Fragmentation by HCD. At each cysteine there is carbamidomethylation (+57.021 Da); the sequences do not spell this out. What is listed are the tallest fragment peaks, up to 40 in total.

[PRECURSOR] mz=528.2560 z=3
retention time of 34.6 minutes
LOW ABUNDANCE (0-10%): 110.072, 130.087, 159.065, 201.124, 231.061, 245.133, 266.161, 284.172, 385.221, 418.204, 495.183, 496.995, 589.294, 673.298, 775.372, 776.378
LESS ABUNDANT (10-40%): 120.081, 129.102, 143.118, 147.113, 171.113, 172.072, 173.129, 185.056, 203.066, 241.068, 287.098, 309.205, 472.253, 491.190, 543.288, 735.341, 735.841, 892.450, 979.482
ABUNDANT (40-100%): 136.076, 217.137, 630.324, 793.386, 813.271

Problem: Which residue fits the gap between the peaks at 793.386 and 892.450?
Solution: Gap 99.064: valine (V), residue mass 99.068.

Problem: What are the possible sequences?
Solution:
#1 IGNGDFSVYSASTHK (99%)

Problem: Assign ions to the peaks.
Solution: 793.386: y_7+; 136.076: immonium Y; 630.324: y_6+; 171.113: b_2+; 543.288: y_5+; 472.253: y_4+; 979.482: y_9+; 120.081: immonium F; 735.841: y_14++ isotope; 129.102: y_1-H2O+; 892.450: y_8+; 735.341: y_14++; 147.113: y_1+; 287.098: internal-NGD; 172.072: internal-GN; 143.118: a_2+; 284.172: y_2+; 673.298: b_7-H2O+; 266.161: y_2-H2O+; 130.087: y_1-NH3+; 775.372: y_7-H2O+; 110.072: immonium H; 385.221: y_3+

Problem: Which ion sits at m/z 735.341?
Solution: The m/z 735.341 peak is y_14++, meaning the last 14 residues (GNGDFSVYSASTHK), charge 2+.

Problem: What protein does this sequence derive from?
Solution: Hypoxia-inducible factor 1-alpha inhibitor (HIF1AN, Q9NWT6), residues 85 to 99.

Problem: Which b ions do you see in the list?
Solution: b2.